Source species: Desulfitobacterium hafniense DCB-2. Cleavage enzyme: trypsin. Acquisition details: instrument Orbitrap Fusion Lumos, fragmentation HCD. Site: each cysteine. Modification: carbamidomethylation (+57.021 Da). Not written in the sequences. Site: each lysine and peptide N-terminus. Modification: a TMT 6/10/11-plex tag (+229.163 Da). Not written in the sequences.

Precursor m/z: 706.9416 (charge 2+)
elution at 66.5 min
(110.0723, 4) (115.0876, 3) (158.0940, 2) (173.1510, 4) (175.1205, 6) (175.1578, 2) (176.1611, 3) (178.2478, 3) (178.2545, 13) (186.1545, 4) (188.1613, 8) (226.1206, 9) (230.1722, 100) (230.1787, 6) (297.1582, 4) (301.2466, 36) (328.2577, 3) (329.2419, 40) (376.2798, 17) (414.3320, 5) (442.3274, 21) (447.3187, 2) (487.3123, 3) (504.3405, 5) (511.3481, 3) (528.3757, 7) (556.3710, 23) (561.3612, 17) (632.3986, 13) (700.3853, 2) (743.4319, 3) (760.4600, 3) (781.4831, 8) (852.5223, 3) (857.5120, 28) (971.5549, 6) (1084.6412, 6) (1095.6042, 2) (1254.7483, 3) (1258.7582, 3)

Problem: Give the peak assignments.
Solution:
226.12 → int. PQ
230.17 → intact tag
297.16 → int. PQA
301.25 → a_1+
329.24 → b_1+
376.28 → y_1+
414.33 → a_2+
442.33 → b_2+
487.31 → y_2-NH3+
504.34 → y_2+
528.38 → a_3+
556.37 → b_3+
561.36 → y_3+
632.40 → y_4+
743.43 → y_5-NH3+
760.46 → y_5+
781.48 → b_5+
852.52 → b_6+
857.51 → y_6+
971.55 → y_7+
1084.64 → y_8+

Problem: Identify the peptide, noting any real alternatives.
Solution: VLNPQAGQK, probability 0.99

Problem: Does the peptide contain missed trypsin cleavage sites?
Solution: Missed cleavages: none.

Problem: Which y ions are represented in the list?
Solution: y1, y2, y3, y4, y5, y6, y7 and y8.

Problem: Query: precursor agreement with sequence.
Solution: Expected m/z 706.9349; deviation +9.4 ppm.

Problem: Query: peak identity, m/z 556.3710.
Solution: m/z 556.3710, ion b_3+, the first 3 residues (VLN), charge 1+.